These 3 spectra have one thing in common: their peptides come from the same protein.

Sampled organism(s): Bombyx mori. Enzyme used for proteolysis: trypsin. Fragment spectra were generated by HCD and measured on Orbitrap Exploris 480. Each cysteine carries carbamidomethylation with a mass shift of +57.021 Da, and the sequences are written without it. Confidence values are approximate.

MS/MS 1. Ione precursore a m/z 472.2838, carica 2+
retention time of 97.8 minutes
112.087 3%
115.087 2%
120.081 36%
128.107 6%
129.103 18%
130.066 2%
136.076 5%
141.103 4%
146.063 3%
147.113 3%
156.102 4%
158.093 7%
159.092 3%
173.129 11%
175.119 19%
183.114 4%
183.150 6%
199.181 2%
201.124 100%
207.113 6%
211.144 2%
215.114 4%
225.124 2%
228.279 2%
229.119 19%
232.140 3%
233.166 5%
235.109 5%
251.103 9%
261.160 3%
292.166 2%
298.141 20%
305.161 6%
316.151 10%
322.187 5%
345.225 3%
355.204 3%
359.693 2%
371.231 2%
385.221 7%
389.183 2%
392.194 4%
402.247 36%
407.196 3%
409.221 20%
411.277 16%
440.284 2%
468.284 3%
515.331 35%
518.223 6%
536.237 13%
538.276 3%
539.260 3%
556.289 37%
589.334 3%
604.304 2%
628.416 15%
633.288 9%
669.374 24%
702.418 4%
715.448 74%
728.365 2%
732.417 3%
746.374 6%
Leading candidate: DISLLGLGR
Match confidence: 0.99
Annotation: 201.124 a2, 715.448 y7, 402.247 y4, 515.331 y5, 298.141 b3-H2O, 229.119 b2, 175.119 y1, 628.416 y6, 316.151 b3, 385.221 y4-NH3, 158.093 y1-NH3, 215.114 y2-NH3, 112.087 imm R-NH3, 232.140 y2, 345.225 y3, 371.231 int SLLG
Probably co-isolated: DYKEPILFSFR, charge 3, m/z 472.25; its peaks: 322.187 y2, 407.196 b3, 409.221 y3, 536.237 b4, 556.289 y4, 633.288 b5, 669.374 y5, 746.374 b6

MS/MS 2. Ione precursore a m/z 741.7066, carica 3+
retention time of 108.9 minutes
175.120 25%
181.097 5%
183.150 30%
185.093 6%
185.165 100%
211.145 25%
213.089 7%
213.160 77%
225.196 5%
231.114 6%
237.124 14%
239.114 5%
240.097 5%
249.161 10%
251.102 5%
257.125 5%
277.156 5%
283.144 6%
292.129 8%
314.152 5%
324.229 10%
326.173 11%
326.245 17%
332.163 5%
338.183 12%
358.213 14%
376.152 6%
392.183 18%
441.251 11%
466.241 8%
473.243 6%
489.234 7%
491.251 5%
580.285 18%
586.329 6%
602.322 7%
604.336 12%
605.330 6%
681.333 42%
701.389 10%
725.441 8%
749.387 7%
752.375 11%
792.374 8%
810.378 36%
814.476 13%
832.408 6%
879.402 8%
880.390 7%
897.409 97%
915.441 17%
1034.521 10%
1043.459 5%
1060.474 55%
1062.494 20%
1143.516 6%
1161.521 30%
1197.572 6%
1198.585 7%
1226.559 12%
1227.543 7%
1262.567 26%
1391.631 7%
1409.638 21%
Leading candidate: IVLYDPIFTTYSETNQYR
Match confidence: 0.99
Annotation: 185.165 a2, 897.409 y7, 213.160 b2, 1060.474 y8, 681.333 y5, 810.378 y6, 183.150 int PI-CO, 1161.521 y9, 1262.567 y10, 175.120 y1, 211.145 int PI, 1409.638 y11, 580.285 y4, 392.183 int LYD, 326.245 b3, 358.213 int PIF, 814.476 b7, 338.183 y2, 604.336 b5, 326.173 int DPI, 249.161 int LY-CO, 701.389 b6, 879.402 y7-H2O, 292.129 int QY, 466.241 y3, 1391.631 y11-H2O, 213.089 int DP, 880.390 y7-NH3, 489.234 int LYDP, 473.243 int DPIF, 586.329 b5-H2O, 185.093 int DP-CO, 376.152 int YDP, 1143.516 y9-H2O, 491.251 int VLYD, 251.102 int YS, 277.156 int LY, 332.163 y5-H2O^2

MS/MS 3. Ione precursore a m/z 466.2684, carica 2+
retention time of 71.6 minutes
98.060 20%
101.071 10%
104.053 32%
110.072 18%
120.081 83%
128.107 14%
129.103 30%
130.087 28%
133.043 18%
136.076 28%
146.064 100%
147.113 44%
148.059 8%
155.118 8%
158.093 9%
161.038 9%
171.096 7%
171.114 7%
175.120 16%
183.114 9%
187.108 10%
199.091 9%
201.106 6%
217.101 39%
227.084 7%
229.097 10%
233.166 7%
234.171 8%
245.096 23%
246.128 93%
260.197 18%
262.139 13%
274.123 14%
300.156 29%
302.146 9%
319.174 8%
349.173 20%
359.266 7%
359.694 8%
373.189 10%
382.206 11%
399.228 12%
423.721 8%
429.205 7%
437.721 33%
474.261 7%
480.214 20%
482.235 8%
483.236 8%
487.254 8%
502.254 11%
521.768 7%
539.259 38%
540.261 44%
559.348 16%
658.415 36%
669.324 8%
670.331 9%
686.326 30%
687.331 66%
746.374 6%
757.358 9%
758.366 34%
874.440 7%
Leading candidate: CIVAEVLK
Match confidence: 0.99
Annotation: 246.128 a2, 147.113 y1, 658.415 y6, 129.103 y1-H2O, 300.156 int VAE, 130.087 y1-NH3, 133.043 a1, 260.197 y2, 559.348 y5, 274.123 b2, 399.228 int VAEV, 373.189 b3, 359.266 y3

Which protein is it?
Carboxypeptidase Q (101744086, A0A8R2ALN5).

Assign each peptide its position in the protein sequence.
DISLLGLGR (129-137), IVLYDPIFTTYSETNQYR (171-188), CIVAEVLK (383-390).

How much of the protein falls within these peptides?
They cover 7% of the protein, 35 of its 472 residues.